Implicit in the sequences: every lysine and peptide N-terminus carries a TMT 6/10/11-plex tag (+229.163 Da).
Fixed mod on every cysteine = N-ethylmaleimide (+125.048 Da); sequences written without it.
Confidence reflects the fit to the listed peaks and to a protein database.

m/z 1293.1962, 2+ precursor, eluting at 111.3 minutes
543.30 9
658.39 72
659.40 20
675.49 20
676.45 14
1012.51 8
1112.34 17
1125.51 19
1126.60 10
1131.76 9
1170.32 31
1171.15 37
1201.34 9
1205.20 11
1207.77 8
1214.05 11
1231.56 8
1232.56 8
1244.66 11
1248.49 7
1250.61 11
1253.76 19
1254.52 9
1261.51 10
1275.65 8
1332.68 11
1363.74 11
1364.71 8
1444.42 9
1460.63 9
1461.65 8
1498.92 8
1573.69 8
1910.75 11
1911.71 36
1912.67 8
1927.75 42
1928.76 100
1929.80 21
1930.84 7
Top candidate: VITDPEQLQTCNVDWLK
P(correct): 90%
Next best: nothing close
Calculated mass: 2584.3613 Da; Backbone bonds with an ion: 7 of 16; Stretches of unproven order: V1-T3, P5-Q7, C11-D14, W15-K17
Peak identities:
658.39 b4
1927.75 y13
659.40 b4 isotope
675.49 y3
1253.76 b9
1125.51 b8
1332.68 y8
1910.75 b14
1126.60 b8 isotope
1460.63 y9
543.30 b3
1012.51 b7
1461.65 y9 isotope
1573.69 y10
1231.56 y7
1232.56 y7 isotope

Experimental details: The sample derives from Mus musculus. The proteins underwent trypsin digestion. Tandem mass spectra were obtained on LTQ Orbitrap Velos by means of CID fragmentation. Fragment tolerance: 0.5 m/z.